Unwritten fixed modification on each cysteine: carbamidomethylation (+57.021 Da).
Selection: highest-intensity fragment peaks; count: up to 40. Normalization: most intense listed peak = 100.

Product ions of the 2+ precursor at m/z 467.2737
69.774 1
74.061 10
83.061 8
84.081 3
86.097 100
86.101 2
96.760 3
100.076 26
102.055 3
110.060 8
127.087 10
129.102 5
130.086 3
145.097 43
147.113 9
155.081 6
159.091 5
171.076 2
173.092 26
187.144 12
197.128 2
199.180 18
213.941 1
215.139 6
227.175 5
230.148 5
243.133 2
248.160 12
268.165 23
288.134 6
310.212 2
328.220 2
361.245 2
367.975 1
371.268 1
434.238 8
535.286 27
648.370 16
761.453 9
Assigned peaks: 147.113 is y1 +K, 248.160 is y2 +T, 434.238 is y3 +W, 535.286 is y4 +T, 648.370 is y5 +I, 761.453 is y6 +L, 173.092 is b2 +AT, 129.102 is y1-H2O, 130.086 is y1-NH3, 230.148 is y2-H2O, 155.081 is b2-H2O, 268.165 is b3-H2O, 145.097 is a2, 187.144 is int(TL-CO), 197.128 is int(TL-H2O), 199.180 is int(LI-CO), 215.139 is int(TL), 227.175 is int(LI), 288.134 is int(TW), 310.212 is int(TLI-H2O), 328.220 is int(TLI), 74.061 is Imm-T, 84.081 is Imm-K-NH3, 86.097 is Imm-L/I, 159.091 is Imm-W
ID: ATLITWTK
ID confidence: confident, 99%
Modified residues: none
Elemental formula: C44H72N10O12
Monoisotopic mass: 932.5331 Da
Share of listed intensity explained: 83%
Bonds covered: 6 of 7
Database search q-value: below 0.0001
From protein: Phosphotransferase (TRIADDRAFT_50939, B3S8Y6)
Precursor neutral mass: 932.533 Da
Order not fixed by the main ion series: A1-T2

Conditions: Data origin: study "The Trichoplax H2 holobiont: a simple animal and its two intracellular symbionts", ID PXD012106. Material from Trichoplax sp. H2 was analysed. Recorded for this sample: material: whole animals. Protease for the digest: trypsin. Data were collected with HCD fragmentation on Q Exactive.